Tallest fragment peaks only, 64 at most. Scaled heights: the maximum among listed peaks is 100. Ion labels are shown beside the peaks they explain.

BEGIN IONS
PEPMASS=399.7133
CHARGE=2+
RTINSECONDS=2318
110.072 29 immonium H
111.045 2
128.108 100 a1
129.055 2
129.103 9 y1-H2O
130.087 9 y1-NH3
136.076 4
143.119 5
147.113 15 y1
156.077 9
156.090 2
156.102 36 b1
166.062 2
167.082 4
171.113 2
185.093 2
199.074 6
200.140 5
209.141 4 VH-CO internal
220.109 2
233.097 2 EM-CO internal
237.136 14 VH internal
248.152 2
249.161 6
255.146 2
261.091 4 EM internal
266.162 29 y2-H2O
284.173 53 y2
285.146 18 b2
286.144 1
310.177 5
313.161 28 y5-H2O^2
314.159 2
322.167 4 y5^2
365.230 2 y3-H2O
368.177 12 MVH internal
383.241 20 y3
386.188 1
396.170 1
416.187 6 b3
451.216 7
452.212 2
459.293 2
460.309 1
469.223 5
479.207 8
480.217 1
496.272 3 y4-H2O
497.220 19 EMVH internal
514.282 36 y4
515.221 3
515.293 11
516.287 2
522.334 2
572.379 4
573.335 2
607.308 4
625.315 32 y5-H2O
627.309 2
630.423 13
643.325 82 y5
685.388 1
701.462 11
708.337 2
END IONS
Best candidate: (+42.01)-LEMVHK - possible, 50%; or (+42.01)-IEMVHK - possible, 50%
Observed mass: 797.412 Da

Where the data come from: Sample from Homo sapiens. The method of fragmentation was HCD.